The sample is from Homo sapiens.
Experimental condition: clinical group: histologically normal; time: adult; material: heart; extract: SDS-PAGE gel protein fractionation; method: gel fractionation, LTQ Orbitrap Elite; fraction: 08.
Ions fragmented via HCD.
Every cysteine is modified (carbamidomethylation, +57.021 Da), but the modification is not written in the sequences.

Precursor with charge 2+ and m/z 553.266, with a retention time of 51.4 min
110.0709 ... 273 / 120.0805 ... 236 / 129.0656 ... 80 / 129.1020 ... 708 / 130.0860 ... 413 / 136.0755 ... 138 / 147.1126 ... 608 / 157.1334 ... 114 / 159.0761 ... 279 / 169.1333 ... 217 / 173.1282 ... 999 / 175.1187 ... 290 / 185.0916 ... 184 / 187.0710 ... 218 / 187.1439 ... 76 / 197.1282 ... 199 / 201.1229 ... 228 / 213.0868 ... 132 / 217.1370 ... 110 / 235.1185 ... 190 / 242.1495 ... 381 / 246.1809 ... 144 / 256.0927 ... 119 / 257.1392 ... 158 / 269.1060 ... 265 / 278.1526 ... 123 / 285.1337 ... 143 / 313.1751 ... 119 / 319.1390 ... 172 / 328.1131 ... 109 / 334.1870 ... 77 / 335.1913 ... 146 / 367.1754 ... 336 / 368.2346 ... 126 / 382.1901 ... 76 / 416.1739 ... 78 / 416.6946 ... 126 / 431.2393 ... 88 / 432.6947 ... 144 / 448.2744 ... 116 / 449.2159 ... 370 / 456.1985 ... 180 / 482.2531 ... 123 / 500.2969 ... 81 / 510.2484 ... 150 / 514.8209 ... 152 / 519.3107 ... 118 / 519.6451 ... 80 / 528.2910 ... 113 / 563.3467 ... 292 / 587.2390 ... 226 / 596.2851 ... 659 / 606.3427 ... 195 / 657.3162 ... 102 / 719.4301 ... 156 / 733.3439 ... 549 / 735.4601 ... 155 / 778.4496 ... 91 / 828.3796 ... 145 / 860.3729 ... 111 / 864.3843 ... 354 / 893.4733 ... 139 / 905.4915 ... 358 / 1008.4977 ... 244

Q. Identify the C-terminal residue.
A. The residue is lysine (K).

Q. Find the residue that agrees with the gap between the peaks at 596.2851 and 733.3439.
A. Difference 137.0588, in line with histidine (H) (residue mass 137.0589).

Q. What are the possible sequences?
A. GAIMHFGNMK
Chance of being right: 90%
Competing matches: n/a

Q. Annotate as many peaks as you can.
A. immonium H (110.0709); immonium F (120.0805); b2 (129.0656); y1-H2O (129.1020); y1-NH3 (130.0860); y1 (147.1126); b3 (242.1495); y2 (278.1526); int. FGN (319.1390); y6^2 (367.1754); int. IMH (382.1901); int. MHF (416.1739); y7^2 (432.6947); y4 (449.2159); int. HFGN (456.1985); a5 (482.2531); b5 (510.2484); y5 (596.2851); b6 (657.3162); y6 (733.3439); b8 (828.3796); y7 (864.3843)

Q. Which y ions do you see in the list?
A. y1, y2, y4, y5, y6 and y7.

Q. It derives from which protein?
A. Myosin-15 (MYH15, Q9Y2K3), residues 346 to 355; number of other genes with the same peptide: 1.

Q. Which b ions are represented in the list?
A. b2, b3, b5, b6 and b8.